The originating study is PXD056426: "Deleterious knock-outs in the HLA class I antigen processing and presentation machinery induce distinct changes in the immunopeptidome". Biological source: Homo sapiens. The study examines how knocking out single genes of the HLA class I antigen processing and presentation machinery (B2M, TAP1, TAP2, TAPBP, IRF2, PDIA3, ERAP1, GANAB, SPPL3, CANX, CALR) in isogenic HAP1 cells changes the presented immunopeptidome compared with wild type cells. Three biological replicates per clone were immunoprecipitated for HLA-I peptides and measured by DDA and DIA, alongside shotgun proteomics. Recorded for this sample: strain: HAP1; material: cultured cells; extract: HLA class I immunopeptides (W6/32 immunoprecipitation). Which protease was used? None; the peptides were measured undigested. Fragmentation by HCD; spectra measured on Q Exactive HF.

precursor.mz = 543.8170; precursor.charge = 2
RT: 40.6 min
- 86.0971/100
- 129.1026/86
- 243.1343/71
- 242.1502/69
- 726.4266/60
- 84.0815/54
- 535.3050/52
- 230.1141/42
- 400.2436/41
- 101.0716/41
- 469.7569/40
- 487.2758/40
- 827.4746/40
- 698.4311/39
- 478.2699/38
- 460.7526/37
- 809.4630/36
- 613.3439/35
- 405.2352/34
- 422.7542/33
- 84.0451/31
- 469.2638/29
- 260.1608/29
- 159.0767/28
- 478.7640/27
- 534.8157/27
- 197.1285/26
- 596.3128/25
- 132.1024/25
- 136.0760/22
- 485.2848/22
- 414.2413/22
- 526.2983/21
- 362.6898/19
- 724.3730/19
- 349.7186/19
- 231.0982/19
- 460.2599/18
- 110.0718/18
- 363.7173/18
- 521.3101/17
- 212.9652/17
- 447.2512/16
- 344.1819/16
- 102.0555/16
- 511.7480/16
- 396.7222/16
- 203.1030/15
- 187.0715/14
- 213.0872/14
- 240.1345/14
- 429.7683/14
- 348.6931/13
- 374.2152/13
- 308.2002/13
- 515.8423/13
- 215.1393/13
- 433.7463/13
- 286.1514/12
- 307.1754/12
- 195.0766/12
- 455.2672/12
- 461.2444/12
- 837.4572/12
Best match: REAKQLTQL
ID confidence: 99%
Calculated mass: 1085.6193 Da
Mass error: +0.1 ppm
Cleavages seen: 6 of 8
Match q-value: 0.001
From protein: CBY1-interacting BAR domain-containing protein 1 (CIBAR1, A1XBS5)
Residues: 122-130
Taxon: Homo sapiens
Precursor neutral mass: 1085.619 Da
Annotation:
immonium L/I 86.0971
y2-17 243.1343
y2-18 242.1502
b6 726.4266
immonium K-17 84.0815
precursor-17^2 535.3050
int. TQ 230.1141
immonium Q 101.0716
b8-17^2 469.7569
b7 827.4746
a6 698.4311
b8^2 478.2699
b7-18 809.4630
b5 613.3439
b7-18^2 405.2352
immonium E-18 84.0451
b8-18^2 469.2638
y2 260.1608
precursor-18^2 534.8157
int. LT-18 197.1285
b5-17 596.3128
y1 132.1024
b4 485.2848
b7^2 414.2413
b6^2 363.7173
y3-17 344.1819
immonium E 102.0555
int. LT 215.1393
b2 286.1514
b5^2 307.1754